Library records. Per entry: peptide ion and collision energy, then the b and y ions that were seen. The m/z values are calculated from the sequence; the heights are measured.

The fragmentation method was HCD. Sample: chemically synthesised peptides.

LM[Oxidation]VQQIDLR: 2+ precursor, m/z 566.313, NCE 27
> {175.119, 6} "y1"
> {261.127, 63} "b2"
> {288.203, 44} "y2"
> {360.195, 17} "b3"
> {386.719, 2} "y6^2"
> {403.230, 15} "y3"
> {436.253, 4} "y7^2"
> {488.254, 6} "b4"
> {509.771, 16} "y8^2"
> {516.314, 13} "y4"
> {616.312, 6} "b5"
> {644.373, 28} "y5"
> {729.396, 3} "b6"
> {772.431, 42} "y6"
> {844.423, 4} "b7"
> {871.500, 100} "y7"
> {1018.535, 3} "y8"

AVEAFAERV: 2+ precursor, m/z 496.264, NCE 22
> {118.086, 9} "y1"
> {171.113, 71} "b2"
> {274.187, 9} "y2"
> {300.155, 35} "b3"
> {311.171, 8} "y5^2"
> {371.193, 29} "b4"
> {403.230, 16} "y3"
> {411.211, 31} "y7^2"
> {437.725, 19} "b8^2"
> {460.745, 7} "y8^2"
> {474.267, 43} "y4"
> {518.261, 11} "b5"
> {589.298, 5} "b6"
> {621.336, 56} "y5"
> {692.373, 49} "y6"
> {718.341, 2} "b7"
> {821.415, 100} "y7"
> {874.442, 3} "b8"

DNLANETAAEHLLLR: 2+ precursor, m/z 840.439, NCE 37
> {175.119, 18} "y1"
> {230.077, 100} "b2"
> {288.203, 9} "y2"
> {343.161, 36} "b3"
> {401.287, 11} "y3"
> {414.198, 7} "b4"
> {514.371, 12} "y4"
> {528.241, 1} "b5"
> {651.430, 30} "y5"
> {657.284, 2} "b6"
> {669.362, 2} "y12^2"
> {780.473, 16} "y6"
> {851.510, 28} "y7"
> {922.547, 37} "y8"
> {1023.595, 44} "y9"
> {1152.637, 21} "y10"
> {1266.680, 37} "y11"
> {1337.717, 21} "y12"

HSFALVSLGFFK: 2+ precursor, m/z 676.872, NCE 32
> {147.113, 27} "y1"
> {225.098, 100} "b2"
> {294.181, 42} "y2"
> {372.167, 15} "b3"
> {441.250, 14} "y3"
> {443.204, 18} "b4"
> {498.271, 28} "y4"
> {556.288, 13} "b5"
> {611.355, 15} "y5"
> {655.356, 17} "b6"
> {698.387, 46} "y6"
> {797.456, 28} "y7"
> {910.540, 23} "y8"
> {912.494, 24} "b9"
> {981.577, 28} "y9"
> {1059.562, 12} "b10"
> {1128.645, 64} "y10"
> {1215.677, 70} "y11"

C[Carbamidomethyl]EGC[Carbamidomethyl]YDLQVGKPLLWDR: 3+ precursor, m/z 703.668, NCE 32
> {175.119, 21} "y1"
> {290.081, 32} "b2"
> {290.146, 5} "y2"
> {347.102, 19} "b3"
> {400.227, 8} "y6^2"
> {476.225, 10} "y3"
> {492.785, 3} "y8^2"
> {507.133, 5} "b4"
> {542.319, 3} "y9^2"
> {589.309, 12} "y4"
> {606.348, 7} "y10^2"
> {662.890, 12} "y11^2"
> {702.393, 6} "y5"
> {720.404, 13} "y12^2"
> {785.223, 12} "b6"
> {799.446, 100} "y6"
> {801.936, 18} "y13^2"
> {881.951, 9} "y14^2"
> {898.307, 2} "b7"
> {910.462, 46} "y15^2"
> {927.541, 10} "y7"
> {974.983, 5} "y16^2"
> {984.562, 55} "y8"
> {1026.366, 3} "b8"
> {1083.631, 25} "y9"
> {1211.690, 12} "y10"
> {1324.774, 3} "y11"

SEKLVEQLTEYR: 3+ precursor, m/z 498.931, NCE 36
> {175.119, 21} "y1"
> {217.082, 8} "b2"
> {284.640, 3} "y4^2"
> {338.182, 74} "y2"
> {343.690, 3} "b6^2"
> {345.177, 7} "b3"
> {407.719, 1} "b7^2"
> {458.261, 26} "b4"
> {467.225, 30} "y3"
> {557.329, 19} "b5"
> {568.273, 100} "y4"
> {681.357, 38} "y5"
> {686.372, 13} "b6"
> {809.415, 7} "y6"
> {814.430, 7} "b7"
> {938.458, 4} "y7"
> {1037.526, 2} "y8"
> {1150.610, 2} "y9"

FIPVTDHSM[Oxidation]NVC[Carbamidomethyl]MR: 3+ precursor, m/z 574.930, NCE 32
> {175.119, 8} "y1"
> {261.160, 15} "b2"
> {306.159, 3} "y2"
> {466.190, 15} "y3"
> {525.718, 21} "y8^2"
> {565.258, 6} "y4"
> {583.231, 8} "y9^2"
> {633.755, 67} "y10^2"
> {679.301, 11} "y5"
> {683.289, 33} "y11^2"
> {731.815, 100} "y12^2"
> {826.337, 6} "y6"
> {913.369, 17} "y7"
> {1050.428, 7} "y8"
> {1165.455, 3} "y9"
> {1266.502, 6} "y10"

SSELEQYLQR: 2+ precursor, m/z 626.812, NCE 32
> {175.071, 27} "b2"
> {175.119, 35} "y1"
> {303.178, 40} "y2"
> {304.114, 55} "b3"
> {416.262, 45} "y3"
> {417.198, 13} "b4"
> {475.259, 1} "y7^2"
> {546.241, 6} "b5"
> {579.325, 68} "y4"
> {674.299, 2} "b6"
> {707.383, 76} "y5"
> {836.426, 100} "y6"
> {949.510, 53} "y7"
> {1078.553, 15} "y8"

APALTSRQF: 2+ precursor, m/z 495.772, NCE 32
> {166.086, 3} "y1"
> {169.097, 60} "b2"
> {240.134, 30} "b3"
> {294.145, 1} "y2"
> {353.218, 6} "b4"
> {450.246, 4} "y3"
> {460.253, 60} "y8^2"
> {537.278, 23} "y4"
> {638.326, 87} "y5"
> {697.399, 2} "b7"
> {751.410, 71} "y6"
> {822.447, 100} "y7"
> {919.500, 9} "y8"